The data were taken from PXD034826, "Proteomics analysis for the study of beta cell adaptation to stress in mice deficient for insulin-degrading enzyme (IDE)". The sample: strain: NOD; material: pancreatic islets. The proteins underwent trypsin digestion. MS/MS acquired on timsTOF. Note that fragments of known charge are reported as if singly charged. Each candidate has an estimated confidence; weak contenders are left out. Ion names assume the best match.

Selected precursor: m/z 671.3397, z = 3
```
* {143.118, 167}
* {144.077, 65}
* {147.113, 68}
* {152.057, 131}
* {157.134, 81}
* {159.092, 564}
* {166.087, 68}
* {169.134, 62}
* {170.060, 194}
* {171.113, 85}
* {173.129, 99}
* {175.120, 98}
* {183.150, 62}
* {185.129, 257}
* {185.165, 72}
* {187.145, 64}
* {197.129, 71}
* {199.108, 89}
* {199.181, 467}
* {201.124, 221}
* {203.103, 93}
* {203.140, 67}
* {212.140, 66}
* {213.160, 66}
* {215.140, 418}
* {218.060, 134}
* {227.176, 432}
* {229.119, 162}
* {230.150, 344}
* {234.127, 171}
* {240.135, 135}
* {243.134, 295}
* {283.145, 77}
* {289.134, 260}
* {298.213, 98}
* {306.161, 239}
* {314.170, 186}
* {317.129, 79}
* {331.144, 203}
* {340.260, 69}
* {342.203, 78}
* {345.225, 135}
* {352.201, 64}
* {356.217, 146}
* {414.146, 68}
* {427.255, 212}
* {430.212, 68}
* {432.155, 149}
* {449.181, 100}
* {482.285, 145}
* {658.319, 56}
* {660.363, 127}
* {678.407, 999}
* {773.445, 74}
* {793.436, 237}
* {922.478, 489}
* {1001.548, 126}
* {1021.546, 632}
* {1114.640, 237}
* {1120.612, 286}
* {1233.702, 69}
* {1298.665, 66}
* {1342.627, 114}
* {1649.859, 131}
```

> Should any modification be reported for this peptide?
Yes, namely carbamidomethylation on C6.

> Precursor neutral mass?
Multiplying (m/z − 1.00728) by 3 gives a neutral mass of 2010.997 Da.

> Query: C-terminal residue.
R, that is, arginine.

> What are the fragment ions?
m/z 175.120: y1 +R
m/z 345.225: y3 +GI
m/z 482.285: y4 +H
m/z 678.407: y6 +PV
m/z 793.436: y7 +D
m/z 922.478: y8 +E
m/z 1021.546: y9 +V
m/z 1120.612: y10 +V
m/z 1233.702: y11 +L
m/z 449.181: b3 +WFD
m/z 306.161: a2
m/z 331.144: internal-IGC(+57.02)
m/z 430.212: internal-GC(+57.02)LV
m/z 159.092: imm. W

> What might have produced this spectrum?
WFDIGC(+57.02)LVVEDPVHGIR
Reliability: near certain, 99%